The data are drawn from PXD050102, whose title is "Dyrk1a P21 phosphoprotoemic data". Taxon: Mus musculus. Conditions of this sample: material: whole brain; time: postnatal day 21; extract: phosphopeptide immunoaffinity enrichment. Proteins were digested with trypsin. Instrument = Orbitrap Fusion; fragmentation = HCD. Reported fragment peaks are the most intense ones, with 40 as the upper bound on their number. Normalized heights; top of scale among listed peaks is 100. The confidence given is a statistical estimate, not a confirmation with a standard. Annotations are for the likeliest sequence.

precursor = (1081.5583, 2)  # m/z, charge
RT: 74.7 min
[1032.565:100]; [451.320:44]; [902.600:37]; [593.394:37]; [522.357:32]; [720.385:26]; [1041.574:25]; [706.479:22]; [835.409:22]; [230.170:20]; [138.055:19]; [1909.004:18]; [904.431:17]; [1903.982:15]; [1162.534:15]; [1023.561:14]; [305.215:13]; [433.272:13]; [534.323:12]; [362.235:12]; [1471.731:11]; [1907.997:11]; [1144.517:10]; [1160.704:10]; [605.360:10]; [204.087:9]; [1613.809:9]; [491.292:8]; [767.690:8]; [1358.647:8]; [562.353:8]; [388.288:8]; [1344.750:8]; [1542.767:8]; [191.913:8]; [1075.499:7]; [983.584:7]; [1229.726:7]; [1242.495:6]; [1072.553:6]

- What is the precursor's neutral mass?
  2161.102 Da, obtained as 2 × (m/z − 1.00728).

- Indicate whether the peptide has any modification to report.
  Yes, record a TMTpro tag on the N-terminus, phosphorylation on S7 and a TMTpro tag on K17.

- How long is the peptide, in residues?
  A total of 17 residues.

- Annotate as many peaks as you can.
  451.320 (y_1); 522.357 (y_2); 593.394 (y_3); 706.479 (y_4); 902.600 (y_6); 1160.704 (y_10); 362.235 (b_1); 433.272 (b_2); 534.323 (b_3); 605.360 (b_4); 720.385 (b_5); 835.409 (b_6); 1229.726 (y_11-H3PO4); 1344.750 (y_12-H3PO4); 904.431 (b_7-H3PO4); 1075.499 (b_10-H3PO4); 1162.534 (b_11-H3PO4); 1242.495 (b_11-H2O); 1358.647 (b_13-H3PO4); 1471.731 (b_14-H3PO4); 1542.767 (b_15-H3PO4); 1613.809 (b_16-H3PO4); 1032.565 (p-H3PO4^2); 1072.553 (p-H2O^2); 305.215 (whole tag)

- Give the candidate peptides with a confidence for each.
  [+304.2071]-GATADDS[+79.9663]GGGSPVLAAK[+304.2071] - secure

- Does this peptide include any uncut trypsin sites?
  No.